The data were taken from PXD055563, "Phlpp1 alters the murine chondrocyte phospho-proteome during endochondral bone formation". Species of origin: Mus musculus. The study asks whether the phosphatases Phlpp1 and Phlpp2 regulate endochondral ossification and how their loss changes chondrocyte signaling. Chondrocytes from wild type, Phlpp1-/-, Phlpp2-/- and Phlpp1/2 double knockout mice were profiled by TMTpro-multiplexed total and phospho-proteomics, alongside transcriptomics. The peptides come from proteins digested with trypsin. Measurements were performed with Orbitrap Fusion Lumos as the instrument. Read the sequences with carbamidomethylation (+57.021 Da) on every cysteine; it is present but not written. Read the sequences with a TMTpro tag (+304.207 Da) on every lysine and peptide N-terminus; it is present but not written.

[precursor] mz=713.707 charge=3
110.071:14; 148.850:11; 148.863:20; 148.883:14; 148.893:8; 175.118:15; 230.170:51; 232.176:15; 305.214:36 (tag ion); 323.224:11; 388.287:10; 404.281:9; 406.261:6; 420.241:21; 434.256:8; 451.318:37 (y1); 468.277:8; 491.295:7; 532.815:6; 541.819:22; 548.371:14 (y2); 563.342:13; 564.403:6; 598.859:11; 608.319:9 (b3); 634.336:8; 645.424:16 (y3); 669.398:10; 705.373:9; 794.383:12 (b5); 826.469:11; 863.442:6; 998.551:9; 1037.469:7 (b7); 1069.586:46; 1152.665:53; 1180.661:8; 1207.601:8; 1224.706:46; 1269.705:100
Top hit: SSEGEQDLQDTPPK (probable)
Calculated monoisotopic mass: 2138.0988 Da | Backbone bonds with an ion: 6 of 13 | Measured neutral mass: 2138.099 Da | Residues whose order the peaks leave open: S1-E3, G4-E5, Q6-D7, L8-T11